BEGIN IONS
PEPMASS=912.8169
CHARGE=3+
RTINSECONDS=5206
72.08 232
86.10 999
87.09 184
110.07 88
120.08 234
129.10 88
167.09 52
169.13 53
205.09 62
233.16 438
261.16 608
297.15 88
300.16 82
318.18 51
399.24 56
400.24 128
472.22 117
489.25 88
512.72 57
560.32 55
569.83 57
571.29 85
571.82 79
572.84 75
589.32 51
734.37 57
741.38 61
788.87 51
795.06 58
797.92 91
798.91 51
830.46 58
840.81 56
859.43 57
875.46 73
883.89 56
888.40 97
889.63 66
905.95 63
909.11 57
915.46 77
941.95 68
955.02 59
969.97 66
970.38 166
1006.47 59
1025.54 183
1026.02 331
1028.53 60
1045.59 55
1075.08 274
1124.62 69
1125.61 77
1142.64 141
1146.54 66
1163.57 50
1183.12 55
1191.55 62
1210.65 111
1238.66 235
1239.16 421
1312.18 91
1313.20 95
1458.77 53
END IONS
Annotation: {"1045.59": "y10+", "1142.64": "y11+", "571.82": "y11++", "1025.54": "y20++", "1075.08": "y21++", "1124.62": "y22++", "1238.66": "y25++", "1312.18": "y26++", "261.16": "b2+", "318.18": "b3+", "489.25": "b5+", "797.92": "b16++", "129.10": "y1-H2O+", "1125.61": "y11-NH3+", "300.16": "b3-H2O+", "472.22": "b5-NH3+", "571.29": "b6-NH3+", "741.38": "b8-NH3+", "233.16": "a2+", "72.08": "imm. V", "86.10": "imm. L/I", "110.07": "imm. H", "120.08": "imm. F", "1239.16": "y25++ M+1"}
Peptide call: IFGGNVVAAISHLGEEPSINDLIGSVK
ID confidence: 90%
Runners-up: none
Chemical formula: C122H198N32O39 | Explained intensity: 61% | Bond coverage: 8 of 26 | Protein's organism: Pseudomonas taiwanensis | Measured neutral mass: 2735.429 Da | Order not fixed by the main ion series: G4-N5, A8-E16, S18-K27

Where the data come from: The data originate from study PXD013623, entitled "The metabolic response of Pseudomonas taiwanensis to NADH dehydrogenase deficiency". Sample: Pseudomonas taiwanensis. Cells sampled at OD600 0.5, 2.5 and after glucose depletion; proteins extracted from biomass and prepared for shotgun proteomics by a published protocol; LC-MS on an Agilent 6550 iFunnel Q-TOF. The sample: strain: VLB120; material: cells. Proteins were digested with trypsin. Note that the instrument was 6550 iFunnel Q-TOF LC/MS.